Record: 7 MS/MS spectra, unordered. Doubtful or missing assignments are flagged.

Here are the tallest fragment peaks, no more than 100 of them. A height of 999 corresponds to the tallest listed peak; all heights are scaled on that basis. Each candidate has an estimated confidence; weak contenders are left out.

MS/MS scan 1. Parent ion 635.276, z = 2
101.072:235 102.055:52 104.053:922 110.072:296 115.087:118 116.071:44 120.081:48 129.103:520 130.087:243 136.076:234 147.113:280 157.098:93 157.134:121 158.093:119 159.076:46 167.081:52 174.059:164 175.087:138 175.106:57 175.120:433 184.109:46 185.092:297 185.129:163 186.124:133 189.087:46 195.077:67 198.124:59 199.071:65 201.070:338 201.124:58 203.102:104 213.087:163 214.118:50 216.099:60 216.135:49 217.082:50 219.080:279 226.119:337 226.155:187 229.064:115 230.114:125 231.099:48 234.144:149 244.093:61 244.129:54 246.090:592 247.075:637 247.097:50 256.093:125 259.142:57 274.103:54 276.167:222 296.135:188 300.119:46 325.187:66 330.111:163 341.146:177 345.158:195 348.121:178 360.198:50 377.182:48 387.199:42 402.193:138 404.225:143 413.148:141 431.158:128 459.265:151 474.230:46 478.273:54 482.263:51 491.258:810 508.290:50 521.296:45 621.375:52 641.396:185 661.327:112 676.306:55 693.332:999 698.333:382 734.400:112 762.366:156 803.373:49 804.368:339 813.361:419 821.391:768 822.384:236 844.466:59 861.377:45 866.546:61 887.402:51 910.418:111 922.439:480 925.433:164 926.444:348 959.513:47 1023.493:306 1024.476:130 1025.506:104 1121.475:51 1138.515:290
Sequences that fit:
  MDTTQW[+15.9949]SQTR | probable
Chemical formula: C51H80N16O20S
Intensity explained: 48%
Bond coverage: 9 of 9
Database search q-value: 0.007
Identified fragments: imm Q at 101.072 | imm M at 104.053 | y1-NH3 at 158.093 | int(TT-CO) at 175.106 | y1 at 175.120 | int(TT-H2O) at 185.092 | int(DT-CO) at 189.087 | int(DT-H2O) at 199.071 | int(TT) at 203.102 | int(SQ) at 216.099 | int(DT) at 217.082 | a2 at 219.080 | b2-H2O at 229.064 | int(TQ) at 230.114 | b2 at 247.075 | y2-NH3 at 259.142 | y2 at 276.167 | b3-H2O at 330.111 | b3 at 348.121 | y3-NH3 at 387.199 | y6-H2O++ at 402.193 | y3 at 404.225 | b4-H2O at 431.158 | y4-NH3 at 474.230 | y4 at 491.258 | y5-NH3 at 676.306 | y5 at 693.332 | y6-H2O at 803.373 | y6-NH3 at 804.368 | y6 at 821.391 | y7 at 922.439 | y8 at 1023.493 | y9 at 1138.515

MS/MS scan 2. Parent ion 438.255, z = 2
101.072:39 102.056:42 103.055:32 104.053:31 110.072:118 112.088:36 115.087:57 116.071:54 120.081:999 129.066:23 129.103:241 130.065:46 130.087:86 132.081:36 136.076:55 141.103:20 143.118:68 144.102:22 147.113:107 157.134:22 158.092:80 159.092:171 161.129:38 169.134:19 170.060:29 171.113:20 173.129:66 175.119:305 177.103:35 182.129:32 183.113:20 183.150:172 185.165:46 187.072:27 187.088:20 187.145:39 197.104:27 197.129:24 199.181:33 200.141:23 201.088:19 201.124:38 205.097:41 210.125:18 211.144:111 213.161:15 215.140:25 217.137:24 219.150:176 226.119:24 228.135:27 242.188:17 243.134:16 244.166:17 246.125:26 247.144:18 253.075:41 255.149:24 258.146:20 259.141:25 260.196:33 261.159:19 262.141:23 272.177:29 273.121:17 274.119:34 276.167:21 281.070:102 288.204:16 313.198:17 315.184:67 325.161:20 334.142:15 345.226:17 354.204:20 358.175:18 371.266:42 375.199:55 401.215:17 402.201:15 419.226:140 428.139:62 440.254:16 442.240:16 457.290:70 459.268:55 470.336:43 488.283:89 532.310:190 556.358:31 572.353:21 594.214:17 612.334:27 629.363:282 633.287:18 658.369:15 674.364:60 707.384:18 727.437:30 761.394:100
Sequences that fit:
  VFPLE[+14.0157]TR | probable
Chemical formula: C41H66N10O11
Intensity explained: 46%
Bond coverage: 5 of 6
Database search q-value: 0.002
Identified fragments: imm R-NH3 at 112.088 | imm F at 120.081 | y1-NH3 at 158.092 | y1 at 175.119 | int(PL-CO) at 183.150 | int(PL) at 211.144 | a2 at 219.150 | b2 at 247.144 | y4-NH3++ at 258.146 | y2-NH3 at 259.141 | y2 at 276.167 | y5++ at 315.184 | int(PLE[+14.0157]) at 354.204 | y3-H2O at 401.215 | y3-NH3 at 402.201 | y3 at 419.226 | y4 at 532.310 | y5-NH3 at 612.334 | y5 at 629.363

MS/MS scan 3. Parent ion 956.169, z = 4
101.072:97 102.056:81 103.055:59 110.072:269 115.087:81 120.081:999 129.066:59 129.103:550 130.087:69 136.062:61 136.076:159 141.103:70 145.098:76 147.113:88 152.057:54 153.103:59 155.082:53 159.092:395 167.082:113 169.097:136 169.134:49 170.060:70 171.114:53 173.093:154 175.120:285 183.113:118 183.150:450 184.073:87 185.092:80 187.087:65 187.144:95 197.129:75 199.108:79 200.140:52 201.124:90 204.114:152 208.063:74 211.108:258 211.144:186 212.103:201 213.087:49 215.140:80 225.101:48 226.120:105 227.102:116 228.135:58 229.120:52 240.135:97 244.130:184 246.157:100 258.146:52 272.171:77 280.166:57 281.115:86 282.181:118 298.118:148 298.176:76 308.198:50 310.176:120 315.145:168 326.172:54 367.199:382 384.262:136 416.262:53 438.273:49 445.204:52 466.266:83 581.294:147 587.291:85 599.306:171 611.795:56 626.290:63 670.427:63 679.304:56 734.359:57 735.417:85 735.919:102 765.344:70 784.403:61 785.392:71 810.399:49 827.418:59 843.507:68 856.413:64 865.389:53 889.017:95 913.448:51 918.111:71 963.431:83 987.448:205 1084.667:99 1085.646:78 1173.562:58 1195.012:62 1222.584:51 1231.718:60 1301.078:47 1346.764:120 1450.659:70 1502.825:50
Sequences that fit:
  WQPLSSVDPNPIADNDPFSLGDS[+79.9663]DDEFEQGHRR picked at isotope +1 | uncertain
  WQPLSSVDPNPIADNDPFS[+79.9663]LGDSDDEFEQGHRR picked at isotope +1 | outside chance
Positional isomers that this scan does not fully resolve.
Identified fragments for the leading candidate: imm Q at 101.072 | imm E at 102.056 | imm H at 110.072 | imm F at 120.081 | imm W at 159.092 | y1 at 175.120 | int(SLG-H2O) at 240.135 | int(SLG) at 258.146 | int(PLS-H2O) at 280.166 | int(PIA) at 282.181 | b2-NH3 at 298.118 | int(PLS) at 298.176 | b2 at 315.145 | int(PLSSVD) at 599.306 | y11-H3PO4++ at 679.304 | y15-H3PO4++ at 865.389 | b8 at 913.448 | y17-H3PO4++ at 987.448 | y9 at 1173.562 | y21-H3PO4++ at 1195.012

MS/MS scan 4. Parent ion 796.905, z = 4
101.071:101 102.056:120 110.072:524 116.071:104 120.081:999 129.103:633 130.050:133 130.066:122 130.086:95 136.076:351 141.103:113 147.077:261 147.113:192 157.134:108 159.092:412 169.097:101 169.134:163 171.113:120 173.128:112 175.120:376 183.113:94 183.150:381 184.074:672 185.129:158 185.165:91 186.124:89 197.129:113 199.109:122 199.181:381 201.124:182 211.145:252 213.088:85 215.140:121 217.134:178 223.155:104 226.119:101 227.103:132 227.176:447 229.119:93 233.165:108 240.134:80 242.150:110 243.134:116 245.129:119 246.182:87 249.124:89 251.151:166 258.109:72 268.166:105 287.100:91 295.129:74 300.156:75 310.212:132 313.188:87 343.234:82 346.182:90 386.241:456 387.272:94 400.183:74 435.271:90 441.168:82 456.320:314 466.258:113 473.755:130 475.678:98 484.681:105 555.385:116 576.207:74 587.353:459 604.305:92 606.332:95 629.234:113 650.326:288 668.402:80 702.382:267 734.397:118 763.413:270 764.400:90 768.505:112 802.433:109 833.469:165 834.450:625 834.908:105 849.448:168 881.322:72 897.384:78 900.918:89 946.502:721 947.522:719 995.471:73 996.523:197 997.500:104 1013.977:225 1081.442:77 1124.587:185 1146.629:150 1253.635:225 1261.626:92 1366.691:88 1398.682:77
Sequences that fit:
  DGNIIHIAIPLPEGTEDHDSLPFDAELVR picked at isotope +1 | secure
Chemical formula: C141H219N37O47
Intensity explained: 35%
Bond coverage: 15 of 28
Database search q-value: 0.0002
Identified fragments: imm E at 102.056 | imm H at 110.072 | imm F at 120.081 | y1 at 175.120 | b3 at 287.100 | y3 at 387.272 | b4 at 400.183 | int(IHIA) at 435.271 | y8++ at 473.755 | y5 at 587.353 | b6 at 650.326 | y6 at 702.382 | b7 at 763.413 | b8 at 834.450 | y7 at 849.448 | y16++ at 900.918 | y8 at 946.502 | b9 at 947.522 | y18++ at 1013.977 | y10 at 1146.629

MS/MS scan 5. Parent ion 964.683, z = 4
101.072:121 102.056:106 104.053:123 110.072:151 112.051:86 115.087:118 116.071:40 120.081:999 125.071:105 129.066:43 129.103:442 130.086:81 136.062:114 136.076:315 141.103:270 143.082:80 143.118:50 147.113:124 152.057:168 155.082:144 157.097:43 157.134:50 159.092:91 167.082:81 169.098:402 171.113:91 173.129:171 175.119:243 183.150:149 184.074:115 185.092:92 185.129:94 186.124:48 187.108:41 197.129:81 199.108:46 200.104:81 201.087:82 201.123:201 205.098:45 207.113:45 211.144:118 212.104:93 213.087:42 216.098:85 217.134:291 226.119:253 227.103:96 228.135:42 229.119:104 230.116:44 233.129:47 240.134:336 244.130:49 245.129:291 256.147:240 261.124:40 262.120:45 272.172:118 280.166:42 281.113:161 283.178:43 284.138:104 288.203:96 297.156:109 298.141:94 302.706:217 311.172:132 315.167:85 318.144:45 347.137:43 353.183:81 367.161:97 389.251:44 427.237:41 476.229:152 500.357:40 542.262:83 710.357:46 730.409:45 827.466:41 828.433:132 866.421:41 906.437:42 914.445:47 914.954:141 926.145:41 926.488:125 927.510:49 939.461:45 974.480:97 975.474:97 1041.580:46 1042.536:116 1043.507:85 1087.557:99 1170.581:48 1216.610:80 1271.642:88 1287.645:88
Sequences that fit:
  YGPWPSS[+79.9663]VPEKFGLESSS[+79.9663]LGMSVTQDVNTSHTLR picked at isotope +2 | outside chance
  YGPWPS[+79.9663]SVPEKFGLESSS[+79.9663]LGMSVTQDVNTSHTLR picked at isotope +2 | outside chance
  YGPWPSS[+79.9663]VPEKFGLESSSLGMS[+79.9663]VTQDVNTSHTLR picked at isotope +2 | outside chance
  YGPWPSS[+79.9663]VPEKFGLES[+79.9663]SSLGMSVTQDVNTSHTLR picked at isotope +2 | outside chance
Positional isomers that this scan does not fully resolve.
Identified fragments for the leading candidate: imm Q at 101.072 | imm E at 102.056 | imm M at 104.053 | imm H at 110.072 | imm F at 120.081 | imm Y at 136.076 | imm W at 159.092 | y1 at 175.119 | y3-H2O++ at 186.124 | y2 at 288.203 | int(VNT-H2O) at 297.156 | int(VNT) at 315.167 | b3 at 318.144 | y3 at 389.251 | y7 at 828.433 | y17-H3PO4++ at 914.445 | y17-H3PO4++ 13C at 914.954 | y8 at 927.510 | y9 at 1042.536 | y10 at 1170.581 | y11 at 1271.642

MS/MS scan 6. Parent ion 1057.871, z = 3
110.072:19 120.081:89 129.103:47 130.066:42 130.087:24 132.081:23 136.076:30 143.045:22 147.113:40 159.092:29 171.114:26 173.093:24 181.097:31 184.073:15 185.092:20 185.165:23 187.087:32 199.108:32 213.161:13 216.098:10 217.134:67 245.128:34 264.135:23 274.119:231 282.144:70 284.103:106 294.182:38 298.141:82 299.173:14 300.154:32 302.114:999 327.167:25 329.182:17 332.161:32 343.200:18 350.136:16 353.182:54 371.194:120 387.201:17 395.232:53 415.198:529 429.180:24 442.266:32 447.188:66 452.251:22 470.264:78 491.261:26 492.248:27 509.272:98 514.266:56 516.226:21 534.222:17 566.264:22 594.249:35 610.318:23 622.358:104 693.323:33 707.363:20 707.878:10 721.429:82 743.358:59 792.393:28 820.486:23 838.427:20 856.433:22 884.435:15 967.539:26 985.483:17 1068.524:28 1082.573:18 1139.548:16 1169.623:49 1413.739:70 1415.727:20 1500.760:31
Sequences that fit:
  DWLVPTTAVGTDLETASPFSDFVVLNTFK picked at isotope +1 | secure
Chemical formula: C147H220N32O46
Intensity explained: 81%
Bond coverage: 14 of 28
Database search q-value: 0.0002
Identified fragments: imm F at 120.081 | y1-H2O at 129.103 | y1-NH3 at 130.087 | y1 at 147.113 | imm W at 159.092 | int(AV) at 171.114 | int(TA) at 173.093 | int(PT-H2O) at 181.097 | int(SP) at 185.092 | int(LV-CO) at 185.165 | int(PT) at 199.108 | int(LV) at 213.161 | int(NT) at 216.098 | int(PF-CO) at 217.134 | int(PF) at 245.128 | a2 at 274.119 | int(PTT-H2O) at 282.144 | b2-H2O at 284.103 | y2 at 294.182 | int(PTT) at 300.154 | b2 at 302.114 | int(LNT) at 329.182 | int(SPF) at 332.161 | int(FSD) at 350.136 | int(PTTA) at 371.194 | a3 at 387.201 | y3 at 395.232 | b3 at 415.198 | int(PFSD) at 447.188 | int(PTTAV) at 470.264 | y4-H2O at 491.261 | y4-NH3 at 492.248 | y4 at 509.272 | b4 at 514.266 | y5 at 622.358 | int(PFSDFV) at 693.323 | y12++ at 707.363 | y6 at 721.429 | y7 at 820.486 | y9 at 1082.573 | y10 at 1169.623 | y12 at 1413.739 | y13 at 1500.760

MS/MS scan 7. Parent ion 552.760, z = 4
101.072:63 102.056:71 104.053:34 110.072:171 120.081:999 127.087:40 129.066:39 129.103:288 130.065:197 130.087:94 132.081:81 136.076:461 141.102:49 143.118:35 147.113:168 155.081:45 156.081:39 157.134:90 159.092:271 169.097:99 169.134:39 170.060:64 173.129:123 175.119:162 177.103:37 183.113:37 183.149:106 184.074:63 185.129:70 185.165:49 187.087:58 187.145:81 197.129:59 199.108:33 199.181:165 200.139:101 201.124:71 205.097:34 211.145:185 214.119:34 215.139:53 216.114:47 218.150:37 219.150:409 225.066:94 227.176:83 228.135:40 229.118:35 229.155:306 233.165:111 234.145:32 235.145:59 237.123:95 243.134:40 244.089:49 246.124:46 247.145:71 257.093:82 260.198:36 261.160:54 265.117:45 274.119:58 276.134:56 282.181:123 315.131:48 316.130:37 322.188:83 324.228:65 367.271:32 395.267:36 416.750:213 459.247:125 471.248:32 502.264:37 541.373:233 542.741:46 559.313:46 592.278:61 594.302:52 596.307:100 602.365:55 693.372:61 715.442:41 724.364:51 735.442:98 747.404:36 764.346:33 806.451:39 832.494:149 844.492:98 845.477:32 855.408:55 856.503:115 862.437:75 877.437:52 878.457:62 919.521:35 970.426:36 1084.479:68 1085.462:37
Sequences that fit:
  AGFVNEAATYVNDMQHHFR picked at isotope +1 | probable
Chemical formula: C97H139N29O29S
Intensity explained: 29%
Bond coverage: 11 of 18
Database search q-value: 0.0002
Identified fragments: a2 at 101.072 | imm E at 102.056 | imm M at 104.053 | imm H at 110.072 | imm F at 120.081 | b2 at 129.066 | imm Y at 136.076 | y1 at 175.119 | b3 at 276.134 | int(NEA) at 315.131 | y2 at 322.188 | y3 at 459.247 | y8++ at 542.741 | y9++ at 592.278 | y4 at 596.307 | y5 at 724.364 | y6 at 855.408 | y7 at 970.426 | y8 at 1084.479

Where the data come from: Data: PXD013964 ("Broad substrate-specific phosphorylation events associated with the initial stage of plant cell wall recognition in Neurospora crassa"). The sample is from Neurospora crassa. Peptides were produced with trypsin as the protease. MS used: Q Exactive.